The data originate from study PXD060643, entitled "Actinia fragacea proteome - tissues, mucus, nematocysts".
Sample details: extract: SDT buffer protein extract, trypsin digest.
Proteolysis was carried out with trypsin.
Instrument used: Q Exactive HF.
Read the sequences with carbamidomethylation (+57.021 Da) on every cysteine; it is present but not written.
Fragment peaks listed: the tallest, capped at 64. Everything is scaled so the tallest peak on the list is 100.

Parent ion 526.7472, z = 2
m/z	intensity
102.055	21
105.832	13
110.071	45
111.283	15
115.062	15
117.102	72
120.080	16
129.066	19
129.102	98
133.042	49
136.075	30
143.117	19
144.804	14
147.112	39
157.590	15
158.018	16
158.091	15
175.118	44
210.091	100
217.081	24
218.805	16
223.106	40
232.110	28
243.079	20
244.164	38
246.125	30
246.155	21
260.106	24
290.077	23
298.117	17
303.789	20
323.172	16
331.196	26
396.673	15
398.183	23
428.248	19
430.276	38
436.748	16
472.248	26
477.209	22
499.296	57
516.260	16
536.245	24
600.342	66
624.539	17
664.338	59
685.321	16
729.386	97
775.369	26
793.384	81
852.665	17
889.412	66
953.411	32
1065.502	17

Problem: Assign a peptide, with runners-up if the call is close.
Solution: VCESM(ox)AIAR, 0.99

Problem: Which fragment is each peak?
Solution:
102.055  immonium E
133.042  immonium C(cam)
158.091  y1-NH3
175.118  y1
232.110  a2
246.155  y2
260.106  b2
430.276  y4
477.209  y8++
600.342  y6-CH4SO
664.338  y6
729.386  y7-CH4SO
775.369  y7-H2O
793.384  y7
889.412  y8-CH4SO
953.411  y8

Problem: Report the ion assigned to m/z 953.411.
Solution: The peak at m/z 953.411 is y8: the last 8 residues (CESMAIAR), charge 1+.

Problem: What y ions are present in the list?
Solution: y1, y2, y4, y6, y7 and y8.

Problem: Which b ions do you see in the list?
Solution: b2.